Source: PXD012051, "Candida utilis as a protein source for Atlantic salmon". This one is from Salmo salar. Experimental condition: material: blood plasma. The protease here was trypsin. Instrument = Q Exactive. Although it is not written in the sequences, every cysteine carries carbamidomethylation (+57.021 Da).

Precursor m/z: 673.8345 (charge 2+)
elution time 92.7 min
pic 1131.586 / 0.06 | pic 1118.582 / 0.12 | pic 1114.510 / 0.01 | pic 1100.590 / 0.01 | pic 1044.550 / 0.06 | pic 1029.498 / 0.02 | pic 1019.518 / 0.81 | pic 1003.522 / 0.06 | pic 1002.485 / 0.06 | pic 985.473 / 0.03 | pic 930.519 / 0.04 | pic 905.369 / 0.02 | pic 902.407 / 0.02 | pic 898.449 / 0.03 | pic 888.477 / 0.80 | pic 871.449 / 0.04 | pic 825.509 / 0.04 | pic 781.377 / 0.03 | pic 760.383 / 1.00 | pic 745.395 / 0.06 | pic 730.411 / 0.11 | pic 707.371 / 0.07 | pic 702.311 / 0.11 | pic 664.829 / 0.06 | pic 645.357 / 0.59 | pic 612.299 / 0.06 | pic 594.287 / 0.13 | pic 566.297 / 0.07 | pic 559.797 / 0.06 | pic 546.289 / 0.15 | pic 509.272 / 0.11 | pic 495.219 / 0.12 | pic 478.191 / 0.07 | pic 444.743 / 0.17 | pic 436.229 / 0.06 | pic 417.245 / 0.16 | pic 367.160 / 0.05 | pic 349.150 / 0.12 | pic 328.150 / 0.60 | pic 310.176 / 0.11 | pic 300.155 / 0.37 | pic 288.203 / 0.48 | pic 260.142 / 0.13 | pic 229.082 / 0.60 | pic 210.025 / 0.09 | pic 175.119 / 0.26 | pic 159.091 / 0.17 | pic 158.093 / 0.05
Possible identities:
#1 (+27.99)-AEVMKDVEELR (prob. 0.90)
PTMs: formylation on the N-terminus; Elemental formula: C56H95N15O21S; Mass error: -0.2 ppm; Matched intensity: 79%; Bonds covered: 9 of 10; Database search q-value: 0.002; Neutral mass: 1345.654 Da
Assigned peaks:
y1: 175.119
y2: 288.203
y3: 417.245
y4: 546.289
y5: 645.357
y6: 760.383
y7: 888.477
y7(2+): 444.743
y8: 1019.518
y9: 1118.582
y9(2+): 559.797
b2: 229.082
b3: 328.150
b6: 702.311
y1-NH3: 158.093
y7-NH3: 871.449
y7-NH3(2+): 436.229
y8-NH3: 1002.485
a3: 300.155
precursor-H2O(2+): 664.829
MK internal: 260.142